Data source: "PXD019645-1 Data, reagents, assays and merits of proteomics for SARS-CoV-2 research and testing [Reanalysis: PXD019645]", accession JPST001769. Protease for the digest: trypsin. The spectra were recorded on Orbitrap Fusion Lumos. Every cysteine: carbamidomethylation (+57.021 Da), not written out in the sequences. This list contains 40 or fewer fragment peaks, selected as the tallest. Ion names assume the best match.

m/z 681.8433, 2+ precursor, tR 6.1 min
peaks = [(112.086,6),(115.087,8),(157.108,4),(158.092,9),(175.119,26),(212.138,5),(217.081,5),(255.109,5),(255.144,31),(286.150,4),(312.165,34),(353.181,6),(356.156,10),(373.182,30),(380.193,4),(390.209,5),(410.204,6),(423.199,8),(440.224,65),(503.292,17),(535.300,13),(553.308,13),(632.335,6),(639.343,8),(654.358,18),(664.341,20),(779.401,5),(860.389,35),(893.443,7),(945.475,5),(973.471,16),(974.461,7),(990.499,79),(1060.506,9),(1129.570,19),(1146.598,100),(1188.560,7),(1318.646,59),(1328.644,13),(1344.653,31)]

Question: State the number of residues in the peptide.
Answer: Number of residues: 11.

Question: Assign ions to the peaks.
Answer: 1146.598 y9+, 990.499 y8+, 860.389 b7+, 373.182 b3+, 175.119 y1+, 1129.570 y9-NH3+, 503.292 y4+, 973.471 b8+, 356.156 b3-NH3+, 1060.506 b9+, 158.092 y1-NH3+, 1188.560 b10+, 893.443 y7+, 112.086 immonium R-NH3, 632.335 y5+, 779.401 y6+, 390.209 y3+, 945.475 a8+, 217.081 b2+, 157.108 y1-H2O+, 286.150 y2-NH3+

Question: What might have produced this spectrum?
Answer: TDRPNFELSQR
Reliability: firm

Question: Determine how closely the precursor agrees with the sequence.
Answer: Referenced to the computed m/z of 681.8417, the error is +2.4 ppm.